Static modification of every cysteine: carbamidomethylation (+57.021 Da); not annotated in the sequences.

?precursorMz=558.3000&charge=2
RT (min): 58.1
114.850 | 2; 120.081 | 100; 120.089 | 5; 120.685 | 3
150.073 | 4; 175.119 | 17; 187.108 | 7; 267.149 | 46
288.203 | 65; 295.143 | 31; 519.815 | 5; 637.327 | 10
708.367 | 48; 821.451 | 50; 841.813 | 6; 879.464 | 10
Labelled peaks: {"175.119": "y1", "288.203": "y2", "637.327": "y5", "708.367": "y6", "821.451": "y7", "295.143": "b2", "267.149": "a2", "120.081": "imm(F)"}
Matches:
1. FFLAAYDLR | 99%
Modified residues: none
Molecular formula: C55H78N12O13
Precursor error: +3.9 ppm
Cleavages seen: 5 of 8
Protein match: Tubulin-specific chaperone C (TBCC, Q15814)
Protein positions: 103-111
Neutral mass: 1114.585 Da
Stretches of unproven order: A5-D7

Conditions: The origin of the sample is Homo sapiens. Peptides were fragmented with HCD.